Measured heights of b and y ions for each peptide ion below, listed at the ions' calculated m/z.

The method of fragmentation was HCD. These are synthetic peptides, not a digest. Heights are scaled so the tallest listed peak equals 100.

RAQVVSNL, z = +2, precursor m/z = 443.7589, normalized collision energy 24
132.102  17 <y1>
228.140  8 <b4(2+)>
246.145  17 <y2>
277.674  29 <b5(2+)>
321.190  11 <b6(2+)>
333.177  17 <y3>
356.204  12 <b3>
378.212  2 <b7(2+)>
432.245  4 <y4>
455.272  70 <b4>
531.314  1 <y5>
554.341  100 <b5>
641.373  40 <b6>
755.416  65 <b7>

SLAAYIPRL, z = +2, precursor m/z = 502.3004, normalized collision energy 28
201.123  54 <b2>
272.160  37 <b3>
331.205  3 <y5(2+)>
343.198  11 <b4>
366.724  1 <y6(2+)>
385.256  29 <y3>
402.242  2 <y7(2+)>
498.340  25 <y4>
506.261  3 <b5>
619.345  2 <b6>
661.403  63 <y5>
732.440  51 <y6>
803.477  100 <y7>

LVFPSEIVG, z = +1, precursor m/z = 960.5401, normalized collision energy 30
175.108  7 <y2>
213.160  73 <b2>
288.192  4 <y3>
360.228  25 <b3>
417.234  4 <y4>
457.281  9 <b4>
504.266  1 <y5>
544.313  4 <b5>
601.319  100 <y6>
673.356  78 <b6>
748.388  47 <y7>
786.440  31 <b7>
885.508  4 <b8>

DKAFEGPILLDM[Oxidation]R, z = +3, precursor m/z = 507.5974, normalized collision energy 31
175.119  7 <y1>
244.129  5 <b2>
275.636  9 <y4(2+)>
315.166  4 <b3>
322.154  49 <y2>
324.653  5 <b6(2+)>
332.178  8 <y5(2+)>
373.179  36 <b7(2+)>
437.181  51 <y3>
437.247  6 <y7(2+)>
462.235  5 <b4>
486.263  45 <b9(2+)>
550.265  95 <y4>
591.277  8 <b5>
648.299  100 <b6>
663.349  84 <y5>
745.352  10 <b7>
776.433  13 <y6>
858.436  54 <b8>
971.520  12 <b9>